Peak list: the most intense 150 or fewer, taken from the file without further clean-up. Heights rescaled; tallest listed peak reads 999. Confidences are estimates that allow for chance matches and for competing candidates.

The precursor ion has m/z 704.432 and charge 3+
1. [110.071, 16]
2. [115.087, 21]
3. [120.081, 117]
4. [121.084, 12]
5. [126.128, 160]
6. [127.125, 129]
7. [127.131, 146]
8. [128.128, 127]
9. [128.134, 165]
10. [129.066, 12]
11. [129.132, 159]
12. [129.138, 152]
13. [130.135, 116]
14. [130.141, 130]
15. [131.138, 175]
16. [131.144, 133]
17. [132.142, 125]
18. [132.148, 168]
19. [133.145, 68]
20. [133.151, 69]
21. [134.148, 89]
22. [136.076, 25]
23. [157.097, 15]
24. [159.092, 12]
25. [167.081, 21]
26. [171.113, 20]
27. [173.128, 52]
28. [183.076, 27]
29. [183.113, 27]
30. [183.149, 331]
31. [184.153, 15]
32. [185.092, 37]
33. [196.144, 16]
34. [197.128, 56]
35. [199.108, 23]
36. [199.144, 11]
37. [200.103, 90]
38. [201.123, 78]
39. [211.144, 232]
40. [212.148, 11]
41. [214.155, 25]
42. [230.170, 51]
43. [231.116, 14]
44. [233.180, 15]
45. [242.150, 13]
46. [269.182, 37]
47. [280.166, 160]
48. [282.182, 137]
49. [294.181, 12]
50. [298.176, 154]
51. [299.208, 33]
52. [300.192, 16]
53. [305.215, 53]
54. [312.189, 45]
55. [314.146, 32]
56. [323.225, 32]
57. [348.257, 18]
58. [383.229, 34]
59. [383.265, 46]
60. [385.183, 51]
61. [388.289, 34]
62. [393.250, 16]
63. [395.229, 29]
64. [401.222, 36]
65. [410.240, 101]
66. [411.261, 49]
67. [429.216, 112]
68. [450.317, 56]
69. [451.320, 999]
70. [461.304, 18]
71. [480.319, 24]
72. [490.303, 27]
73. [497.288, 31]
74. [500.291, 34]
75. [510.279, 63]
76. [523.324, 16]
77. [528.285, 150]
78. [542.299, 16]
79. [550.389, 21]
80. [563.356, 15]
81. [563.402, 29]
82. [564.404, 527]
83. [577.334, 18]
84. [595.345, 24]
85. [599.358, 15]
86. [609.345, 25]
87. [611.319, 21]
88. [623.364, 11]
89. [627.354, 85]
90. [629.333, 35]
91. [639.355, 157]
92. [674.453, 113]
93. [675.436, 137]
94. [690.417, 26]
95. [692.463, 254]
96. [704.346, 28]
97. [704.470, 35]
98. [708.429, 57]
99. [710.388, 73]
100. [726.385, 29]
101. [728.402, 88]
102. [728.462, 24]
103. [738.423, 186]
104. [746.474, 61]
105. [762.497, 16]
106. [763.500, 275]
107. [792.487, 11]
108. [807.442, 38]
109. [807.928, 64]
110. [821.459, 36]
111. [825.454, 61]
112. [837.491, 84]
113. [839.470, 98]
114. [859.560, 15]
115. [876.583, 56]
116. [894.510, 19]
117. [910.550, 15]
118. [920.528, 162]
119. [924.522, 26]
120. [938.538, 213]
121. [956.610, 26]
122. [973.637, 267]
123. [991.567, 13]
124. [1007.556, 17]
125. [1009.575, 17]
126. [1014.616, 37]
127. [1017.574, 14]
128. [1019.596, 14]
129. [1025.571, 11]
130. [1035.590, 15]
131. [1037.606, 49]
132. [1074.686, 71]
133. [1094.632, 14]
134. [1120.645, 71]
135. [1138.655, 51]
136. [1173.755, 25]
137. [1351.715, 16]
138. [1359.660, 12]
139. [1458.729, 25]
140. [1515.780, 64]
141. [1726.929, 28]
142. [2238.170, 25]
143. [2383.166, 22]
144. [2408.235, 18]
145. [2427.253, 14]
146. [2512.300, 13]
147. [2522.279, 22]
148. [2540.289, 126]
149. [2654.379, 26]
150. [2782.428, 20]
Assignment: LSPLPSLMVVTPLAQIK(tmtpro) (99%)
Share of listed intensity explained: 77%
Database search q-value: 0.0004
Observed mass: 2110.274 Da
Residues the ladder does not order: L1-S2, P5-S6
Interpreted peaks:
126.13,reporter
127.13,reporter
127.13,reporter
128.13,reporter
128.13,reporter
129.13,reporter
129.14,reporter
130.14,reporter
130.14,reporter
131.14,reporter
131.14,reporter
132.14,reporter
132.15,reporter
133.15,reporter
133.15,reporter
134.15,reporter
157.10,internal SP-CO
167.08,internal SP-H2O
171.11,internal TP-CO
173.13,a2
183.11,b2-H2O
183.15,internal PL-CO
184.15,internal PL-CO iso1
185.09,internal SP
199.11,internal TP
199.14,internal VV
200.10,internal AQ
201.12,b2
211.14,internal PL
212.15,internal PL iso1
214.16,internal QI-CO
231.12,internal MV
242.15,internal QI
280.17,b3-H2O
282.18,internal PLA
294.18,internal TPL-H2O
298.18,b3
300.19,internal VVT
305.22,intact tag
312.19,internal TPL
383.23,internal TPLA
383.27,a4
393.25,b4-H2O
395.23,internal SPLP
410.24,internal PLAQ
411.26,b4
429.22,internal PSLM
451.32,y1
490.30,b5-H2O
523.32,internal PLAQI
528.29,internal PSLMV
564.40,y2
577.33,b6-H2O
595.35,b6
627.35,internal PSLMVV
639.36,internal PLPSLM
674.45,y3-H2O
675.44,y3-NH3
690.42,b7-H2O
692.46,y3
708.43,b7
746.47,y4-NH3
763.50,y4
821.46,b8-H2O
839.47,b8
859.56,y5-NH3
876.58,y5
920.53,b9-H2O
938.54,b9
956.61,y6-NH3
973.64,y6
1019.60,b10-H2O
1037.61,b10
1074.69,y7
1120.65,b11-H2O
1138.66,b11
1173.76,y8

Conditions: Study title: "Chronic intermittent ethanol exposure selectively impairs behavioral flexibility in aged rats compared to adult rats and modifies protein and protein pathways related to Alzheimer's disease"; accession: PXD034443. This sample is of Rattus norvegicus origin. Peptides were generated by digestion with trypsin. Which instrument? Q Exactive HF.